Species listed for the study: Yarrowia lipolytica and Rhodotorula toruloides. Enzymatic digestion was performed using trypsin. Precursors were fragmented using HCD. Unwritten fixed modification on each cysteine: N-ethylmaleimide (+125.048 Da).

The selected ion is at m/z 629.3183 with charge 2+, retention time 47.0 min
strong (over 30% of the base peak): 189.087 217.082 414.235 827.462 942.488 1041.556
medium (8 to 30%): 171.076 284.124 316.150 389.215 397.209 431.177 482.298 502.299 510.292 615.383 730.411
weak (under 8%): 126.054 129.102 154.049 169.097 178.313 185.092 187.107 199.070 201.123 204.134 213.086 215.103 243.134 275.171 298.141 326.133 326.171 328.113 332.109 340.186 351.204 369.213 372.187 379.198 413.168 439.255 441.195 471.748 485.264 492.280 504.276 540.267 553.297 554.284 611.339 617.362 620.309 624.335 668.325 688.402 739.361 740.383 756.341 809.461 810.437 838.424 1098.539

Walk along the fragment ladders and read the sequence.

The precursor has m/z 629.3183 and charge 2+, which gives a neutral mass of 1256.622 Da.

y series, read from the C-terminus, starting from water plus a proton (19.018):
y2 204.134: +185.116 = a mass that would fit G + K
y3 275.171: +71.037 = A
y4 389.215: +114.044 = N
y5 502.299: +113.084 = L/I
y6 615.383: +113.084 = L/I
y7 730.411: +115.028 = D
y8 827.462: +97.051 = P
y9 942.488: +115.026 = D
y10 1041.556: +99.068 = V
From: last y ion; to: whole peptide (MH+); difference: 216.07 = a mass that would fit D + T, or E + S

b ions read from the N-terminal end; the starting point is a proton (1.007):
b2 217.082: +216.075 = a mass that would fit D + T, or E + S
b3 316.150: +99.068 = V
b4 431.177: +115.027 = D
b? 756.341: +325.164 = an open gap

What the steps support is <216.075>VDPDLLNA<185.116>; they leave the rest open. Mass does not tell L from I, so L stands for either.

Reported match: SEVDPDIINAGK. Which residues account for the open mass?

216.075 Da is SE, whose residues add up to 216.075.
185.116 Da is GK, whose residues add up to 185.116.
The peptide's calculated mass is 1256.625 Da.

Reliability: almost certain
Fragment ions:
ion	m/z
b2	217.082
y8	827.462
y9	942.488
a2	189.087
y8^2	414.235
y10	1041.556
y4	389.215
b4	431.177
y5	502.299
b3	316.150
y6	615.383
y7	730.411
internal DP	213.086
internal VD	215.103
y3	275.171
y2	204.134
internal PDI	326.171
y9^2	471.748
internal PDIINA	624.335
b4-H2O	413.168
y8-NH3	810.437
internal DPD	328.113
internal EVDP	441.195
y2-NH3	187.107
b7	756.341
internal PDIIN	553.297
b3-H2O	298.141
internal PDII	439.255
y1-H2O	129.102
y4-NH3	372.187
internal DP-CO	185.092
b2-H2O	199.070
p-H2O^2	620.309